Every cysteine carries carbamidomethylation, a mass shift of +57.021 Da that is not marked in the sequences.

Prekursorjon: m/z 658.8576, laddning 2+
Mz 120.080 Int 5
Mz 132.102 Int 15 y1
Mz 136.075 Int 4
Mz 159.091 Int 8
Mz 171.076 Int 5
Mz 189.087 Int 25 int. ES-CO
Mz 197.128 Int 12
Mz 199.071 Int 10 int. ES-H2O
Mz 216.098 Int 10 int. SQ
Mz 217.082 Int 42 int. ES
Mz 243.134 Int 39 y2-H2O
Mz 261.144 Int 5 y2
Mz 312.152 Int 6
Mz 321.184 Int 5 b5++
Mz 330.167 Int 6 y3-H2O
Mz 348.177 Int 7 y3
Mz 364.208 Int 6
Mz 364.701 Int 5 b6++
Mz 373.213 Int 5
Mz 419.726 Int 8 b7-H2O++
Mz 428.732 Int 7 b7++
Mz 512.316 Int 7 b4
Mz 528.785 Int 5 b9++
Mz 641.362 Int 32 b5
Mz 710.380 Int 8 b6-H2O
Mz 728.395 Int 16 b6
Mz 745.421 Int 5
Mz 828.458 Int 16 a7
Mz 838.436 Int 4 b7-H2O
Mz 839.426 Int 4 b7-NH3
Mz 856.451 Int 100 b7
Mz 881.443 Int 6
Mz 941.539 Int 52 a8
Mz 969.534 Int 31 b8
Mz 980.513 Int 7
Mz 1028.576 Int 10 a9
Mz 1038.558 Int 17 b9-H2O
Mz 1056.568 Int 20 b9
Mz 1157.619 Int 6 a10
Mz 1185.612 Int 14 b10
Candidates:
  IRELESQISEL [0.99]
Mods: none
Molecular formula: C56H97N15O21
Calculated mass: 1315.6983 Da
Error: +1.7 ppm
Bond coverage: 7 of 10
Source protein: Myosin-9 (MYH9, P35579)
Residues: 1106-1116
Cleavage: one end was not made by the enzyme
Order taken from the database: I1-L4

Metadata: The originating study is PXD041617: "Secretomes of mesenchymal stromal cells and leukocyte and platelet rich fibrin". Source organism: Homo sapiens. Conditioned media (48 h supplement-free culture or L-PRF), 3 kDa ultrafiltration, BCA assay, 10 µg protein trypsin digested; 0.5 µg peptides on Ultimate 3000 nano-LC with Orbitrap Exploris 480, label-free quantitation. Sample details: material: L-PRF conditioned medium; extract: conditioned medium, 3 kDa ultrafiltration. The enzyme used for digestion was trypsin. For these spectra the fragmentation method was HCD.